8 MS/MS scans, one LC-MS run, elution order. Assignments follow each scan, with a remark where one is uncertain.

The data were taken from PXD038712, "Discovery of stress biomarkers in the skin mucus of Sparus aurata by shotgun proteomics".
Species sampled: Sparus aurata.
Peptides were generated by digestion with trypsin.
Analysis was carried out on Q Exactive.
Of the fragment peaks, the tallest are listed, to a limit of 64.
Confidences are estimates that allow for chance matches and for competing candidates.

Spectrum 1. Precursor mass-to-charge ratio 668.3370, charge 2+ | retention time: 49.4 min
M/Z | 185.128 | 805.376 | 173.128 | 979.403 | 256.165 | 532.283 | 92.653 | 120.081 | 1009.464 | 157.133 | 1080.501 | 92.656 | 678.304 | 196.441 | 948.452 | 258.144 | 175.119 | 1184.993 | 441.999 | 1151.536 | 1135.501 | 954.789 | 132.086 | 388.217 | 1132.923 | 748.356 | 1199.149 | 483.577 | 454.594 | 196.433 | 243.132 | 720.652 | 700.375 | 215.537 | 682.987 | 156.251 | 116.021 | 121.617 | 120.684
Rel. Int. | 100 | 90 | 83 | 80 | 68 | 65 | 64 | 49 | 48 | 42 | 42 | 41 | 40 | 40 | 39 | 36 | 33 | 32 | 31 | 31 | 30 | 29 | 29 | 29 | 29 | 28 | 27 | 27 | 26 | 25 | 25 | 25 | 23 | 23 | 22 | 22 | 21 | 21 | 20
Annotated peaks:
175.119 y1
532.283 y5
748.356 y7
805.376 y8
1009.464 y10
1080.501 y11
1151.536 y12
185.128 b2
256.165 b3
157.133 a2
120.081 imm. F
Shortlist: {"ALAAGFGTN(deam)ANATR": "strong"}
Precursor mass error: +1.2 ppm
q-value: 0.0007
Precursor neutral mass: 1334.659 Da

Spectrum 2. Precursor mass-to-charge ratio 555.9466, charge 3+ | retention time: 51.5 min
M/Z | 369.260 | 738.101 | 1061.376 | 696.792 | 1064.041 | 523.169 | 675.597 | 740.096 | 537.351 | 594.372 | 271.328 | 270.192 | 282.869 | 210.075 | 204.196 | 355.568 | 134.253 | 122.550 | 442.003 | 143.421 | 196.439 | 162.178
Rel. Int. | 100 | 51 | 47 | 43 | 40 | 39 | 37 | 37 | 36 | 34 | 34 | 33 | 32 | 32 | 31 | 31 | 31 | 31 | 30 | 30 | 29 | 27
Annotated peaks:
270.192 b2
369.260 b3
537.351 b5
594.372 b6
523.169 DYED internal
Shortlist: {"RIVPAGQGADYEDFK": "moderate"}
Precursor neutral mass: 1664.818 Da

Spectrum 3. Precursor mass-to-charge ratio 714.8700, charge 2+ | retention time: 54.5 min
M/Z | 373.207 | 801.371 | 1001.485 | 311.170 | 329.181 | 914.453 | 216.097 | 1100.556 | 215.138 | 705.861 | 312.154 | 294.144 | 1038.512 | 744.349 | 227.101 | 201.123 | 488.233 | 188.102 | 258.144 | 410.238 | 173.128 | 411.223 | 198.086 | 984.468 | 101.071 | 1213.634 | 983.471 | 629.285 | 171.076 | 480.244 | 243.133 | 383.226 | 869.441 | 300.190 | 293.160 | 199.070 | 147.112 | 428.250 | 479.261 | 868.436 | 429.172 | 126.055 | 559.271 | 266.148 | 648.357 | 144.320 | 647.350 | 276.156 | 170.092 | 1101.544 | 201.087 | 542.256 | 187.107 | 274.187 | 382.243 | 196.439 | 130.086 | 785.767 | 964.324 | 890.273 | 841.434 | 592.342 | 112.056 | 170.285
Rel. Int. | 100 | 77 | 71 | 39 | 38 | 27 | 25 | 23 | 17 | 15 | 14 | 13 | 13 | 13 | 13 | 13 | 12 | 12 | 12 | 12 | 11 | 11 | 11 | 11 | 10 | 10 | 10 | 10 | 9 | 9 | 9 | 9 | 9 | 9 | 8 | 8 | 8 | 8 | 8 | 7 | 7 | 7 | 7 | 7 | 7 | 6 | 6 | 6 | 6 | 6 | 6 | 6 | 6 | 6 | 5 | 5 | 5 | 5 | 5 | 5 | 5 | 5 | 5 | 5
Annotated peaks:
147.112 y1
294.144 y2
1001.485 y8
1100.556 y9
1213.634 y10
216.097 b3
329.181 b4
428.250 b5
130.086 y1-NH3
983.471 y8-H2O
984.468 y8-NH3
198.086 b3-H2O
311.170 b4-H2O
410.238 b5-H2O
101.071 a2
188.102 a3
705.861 prec-H2O++
300.190 SLV internal
Shortlist: {"GASLVYTSVKEM(ox)K": "moderate"}
Precursor neutral mass: 1427.725 Da

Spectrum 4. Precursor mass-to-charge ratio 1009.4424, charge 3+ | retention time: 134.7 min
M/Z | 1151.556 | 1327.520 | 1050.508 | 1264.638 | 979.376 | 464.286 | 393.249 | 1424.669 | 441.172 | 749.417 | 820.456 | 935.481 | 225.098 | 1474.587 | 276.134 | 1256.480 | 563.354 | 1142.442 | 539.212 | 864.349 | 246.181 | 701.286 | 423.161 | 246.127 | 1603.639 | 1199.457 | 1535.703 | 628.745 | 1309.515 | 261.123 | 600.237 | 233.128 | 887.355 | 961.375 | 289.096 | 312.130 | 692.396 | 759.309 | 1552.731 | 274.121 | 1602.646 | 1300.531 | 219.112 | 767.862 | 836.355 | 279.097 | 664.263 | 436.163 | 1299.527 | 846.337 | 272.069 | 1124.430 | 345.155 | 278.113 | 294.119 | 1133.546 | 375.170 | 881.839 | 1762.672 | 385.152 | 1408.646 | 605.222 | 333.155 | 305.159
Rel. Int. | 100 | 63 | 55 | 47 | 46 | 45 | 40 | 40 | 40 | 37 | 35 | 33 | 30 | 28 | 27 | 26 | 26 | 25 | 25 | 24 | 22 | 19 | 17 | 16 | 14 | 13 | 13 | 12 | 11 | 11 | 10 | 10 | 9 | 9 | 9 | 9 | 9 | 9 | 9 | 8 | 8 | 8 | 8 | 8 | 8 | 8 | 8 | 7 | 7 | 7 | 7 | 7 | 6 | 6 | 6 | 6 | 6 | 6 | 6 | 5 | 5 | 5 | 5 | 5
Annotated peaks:
246.181 y2
393.249 y3
464.286 y4
563.354 y5
692.396 y6
749.417 y7
820.456 y8
935.481 y9
1050.508 y10
1151.556 y11
1264.638 y12
1424.669 y13
1552.731 y14
225.098 b2
312.130 b3
441.172 b4
701.286 b6
864.349 b7
979.376 b8
1142.442 b9
1199.457 b10
600.237 b10++
1256.480 b11
628.745 b11++
1327.520 b12
664.263 b12++
1474.587 b13
1602.646 b14
1762.672 b15
881.839 b15++
1133.546 y11-H2O
1535.703 y14-NH3
767.862 y14-H2O++
294.119 b3-H2O
423.161 b4-H2O
846.337 b7-H2O
961.375 b8-H2O
1124.430 b9-H2O
1309.515 b12-H2O
836.355 a7
1299.527 a12
219.112 AF internal
233.128 PY-CO internal
246.127 C(cam)L-CO internal
261.123 PY internal
274.121 C(cam)L internal
276.134 FQ internal
278.113 YGG internal
279.097 YD internal
289.096 QC(cam) internal
333.155 GGAF internal
375.170 C(cam)LT internal
436.163 FQC(cam) internal
539.212 PYYD internal
605.222 YYDY internal
1300.531 a12 13C
1603.639 b14 13C
Shortlist: {"SHSEPYYDYGGAFQC(cam)LTDDAGEVAFVK": "moderate"}
Precursor neutral mass: 3025.305 Da

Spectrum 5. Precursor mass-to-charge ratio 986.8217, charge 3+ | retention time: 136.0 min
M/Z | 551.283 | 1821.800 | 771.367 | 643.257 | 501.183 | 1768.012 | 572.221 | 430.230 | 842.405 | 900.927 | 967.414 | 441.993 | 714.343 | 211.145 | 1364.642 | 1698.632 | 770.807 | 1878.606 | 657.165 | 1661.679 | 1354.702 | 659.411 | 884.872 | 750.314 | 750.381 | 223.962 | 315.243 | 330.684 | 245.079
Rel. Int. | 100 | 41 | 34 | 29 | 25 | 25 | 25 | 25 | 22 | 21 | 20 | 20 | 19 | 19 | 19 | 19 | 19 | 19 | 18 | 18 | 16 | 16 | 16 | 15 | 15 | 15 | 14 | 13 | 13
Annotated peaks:
551.283 y5
714.343 y6
771.367 y7
842.405 y8
430.230 b5
Shortlist: {"LASSAPVWQQDSSAVTVVMASAGYPGSYK as its M+1 isotope": "weak"}
Precursor neutral mass: 2957.443 Da (M+1 peak)

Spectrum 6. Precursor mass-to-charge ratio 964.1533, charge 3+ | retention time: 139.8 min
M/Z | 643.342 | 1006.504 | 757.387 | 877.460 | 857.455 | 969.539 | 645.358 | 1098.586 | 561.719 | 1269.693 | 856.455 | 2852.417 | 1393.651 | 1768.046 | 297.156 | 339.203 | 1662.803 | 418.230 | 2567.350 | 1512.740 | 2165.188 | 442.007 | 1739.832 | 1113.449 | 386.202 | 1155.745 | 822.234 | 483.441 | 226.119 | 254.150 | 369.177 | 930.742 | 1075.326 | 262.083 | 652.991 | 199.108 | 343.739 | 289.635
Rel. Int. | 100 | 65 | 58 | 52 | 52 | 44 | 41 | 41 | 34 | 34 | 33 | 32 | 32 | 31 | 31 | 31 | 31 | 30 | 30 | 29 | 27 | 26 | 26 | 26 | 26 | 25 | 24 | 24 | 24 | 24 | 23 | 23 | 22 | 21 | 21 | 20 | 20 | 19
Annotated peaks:
418.230 y4
643.342 y6
757.387 y7
856.455 y8
969.539 y9
1098.586 y10
297.156 PQA internal
Shortlist: {"DRSSGTSSSVAFTPLQ(deam)GLEIVNPQAAEK": "weak", "DRSSGTSSSVAFTPLQGLEIVNPQAAEK as its M+1 isotope": "very weak"}
Precursor neutral mass: 2889.438 Da

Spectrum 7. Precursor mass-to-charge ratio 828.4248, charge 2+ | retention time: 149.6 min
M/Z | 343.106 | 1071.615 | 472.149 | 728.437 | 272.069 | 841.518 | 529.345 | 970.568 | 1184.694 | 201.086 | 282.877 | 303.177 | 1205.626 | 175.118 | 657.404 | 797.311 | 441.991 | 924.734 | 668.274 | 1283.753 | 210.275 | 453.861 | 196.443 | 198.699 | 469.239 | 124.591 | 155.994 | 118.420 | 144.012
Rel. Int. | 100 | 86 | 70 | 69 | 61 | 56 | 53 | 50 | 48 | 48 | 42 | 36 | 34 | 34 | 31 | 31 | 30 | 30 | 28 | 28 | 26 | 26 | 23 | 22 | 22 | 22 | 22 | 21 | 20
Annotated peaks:
175.118 y1
303.177 y2
529.345 y4
657.404 y5
728.437 y6
841.518 y7
970.568 y8
1071.615 y9
1184.694 y10
272.069 b2
343.106 b3
472.149 b4
668.274 b6-H2O
797.311 b7-H2O
201.086 AE internal
Shortlist: {"C(pyrocam)QAELTELAQLIQR": "moderate"}
Precursor neutral mass: 1654.835 Da

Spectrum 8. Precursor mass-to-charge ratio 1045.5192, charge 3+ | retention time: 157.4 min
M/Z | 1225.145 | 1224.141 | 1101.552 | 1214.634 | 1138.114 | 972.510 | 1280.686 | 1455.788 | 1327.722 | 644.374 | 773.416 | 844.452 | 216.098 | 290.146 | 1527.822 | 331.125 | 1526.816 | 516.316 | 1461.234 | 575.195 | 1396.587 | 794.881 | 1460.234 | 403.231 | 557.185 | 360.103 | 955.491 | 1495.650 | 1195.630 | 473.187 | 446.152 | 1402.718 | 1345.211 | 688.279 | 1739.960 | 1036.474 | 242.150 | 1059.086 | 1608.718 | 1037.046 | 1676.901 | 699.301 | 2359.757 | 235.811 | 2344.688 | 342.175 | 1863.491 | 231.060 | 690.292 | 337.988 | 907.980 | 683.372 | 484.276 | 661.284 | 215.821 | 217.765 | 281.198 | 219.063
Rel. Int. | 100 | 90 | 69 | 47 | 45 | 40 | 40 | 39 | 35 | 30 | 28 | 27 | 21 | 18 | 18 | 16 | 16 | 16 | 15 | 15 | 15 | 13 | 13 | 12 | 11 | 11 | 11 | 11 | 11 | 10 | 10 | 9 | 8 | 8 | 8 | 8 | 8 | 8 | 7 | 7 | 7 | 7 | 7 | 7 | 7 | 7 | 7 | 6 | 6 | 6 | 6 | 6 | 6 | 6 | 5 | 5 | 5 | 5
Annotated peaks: nothing assigned
Shortlist: no peptide assigned
Precursor neutral mass: 3133.536 Da